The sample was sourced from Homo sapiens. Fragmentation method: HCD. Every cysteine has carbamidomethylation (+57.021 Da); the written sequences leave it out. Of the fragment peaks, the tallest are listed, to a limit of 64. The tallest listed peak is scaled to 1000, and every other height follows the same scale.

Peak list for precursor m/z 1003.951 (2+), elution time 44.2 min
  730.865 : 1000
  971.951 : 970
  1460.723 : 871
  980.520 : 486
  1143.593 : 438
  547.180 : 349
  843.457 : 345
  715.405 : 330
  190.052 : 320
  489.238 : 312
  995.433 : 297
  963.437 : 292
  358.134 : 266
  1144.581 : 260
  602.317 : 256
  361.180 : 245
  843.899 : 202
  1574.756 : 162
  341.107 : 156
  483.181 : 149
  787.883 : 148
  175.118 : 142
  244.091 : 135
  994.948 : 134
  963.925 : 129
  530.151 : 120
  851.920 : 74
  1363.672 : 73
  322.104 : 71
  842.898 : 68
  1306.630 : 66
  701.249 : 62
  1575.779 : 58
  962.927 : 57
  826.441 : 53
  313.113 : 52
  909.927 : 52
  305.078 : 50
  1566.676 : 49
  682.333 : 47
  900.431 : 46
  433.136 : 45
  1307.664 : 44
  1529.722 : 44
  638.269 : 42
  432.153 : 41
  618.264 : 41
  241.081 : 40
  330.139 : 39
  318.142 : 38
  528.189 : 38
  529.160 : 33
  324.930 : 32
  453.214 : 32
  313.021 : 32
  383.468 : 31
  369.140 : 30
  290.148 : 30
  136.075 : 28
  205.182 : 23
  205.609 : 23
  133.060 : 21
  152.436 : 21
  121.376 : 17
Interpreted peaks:
175.118 → y1
361.180 → y3
489.238 → y4
602.317 → y5
715.405 → y6
843.457 → y7
980.520 → y8
1143.593 → y9
1306.630 → y10
1363.672 → y11
682.333 → y11^2+
1460.723 → y12
730.865 → y12^2+
1574.756 → y13
787.883 → y13^2+
851.920 → y14^2+
190.052 → b1
305.078 → b2
433.136 → b3
547.180 → b4
701.249 → b6
826.441 → y7-NH3
842.898 → y14-H2O^2+
900.431 → y15-H2O^2+
241.081 → b2-CH4SO
369.140 → b3-CH4SO
483.181 → b4-CH4SO
529.160 → b4-H2O
530.151 → b4-NH3
971.951 → parent-CH4SO^2+
994.948 → parent-H2O^2+
995.433 → parent-NH3^2+
244.091 → DQ internal
318.142 → PGY internal
358.134 → DQN internal
618.264 → PGYYH internal
136.075 → imm(Y)
Top candidate: [Acetyl]-M[Oxidation]DQNPGYYHQLLQGER - 99%
Modified residues: acetylation on the N-terminus and oxidation on M1
Formula: C86H127N25O29S
Calculated mass: 2005.8952 Da
Backbone bonds with an ion: 14 of 15
Source protein: Growth hormone-regulated TBC protein 1 (GRTP1, Q5TC63)
Residues: 88-103
Observed mass: 2005.887 Da
Stretches of unproven order: G14-E15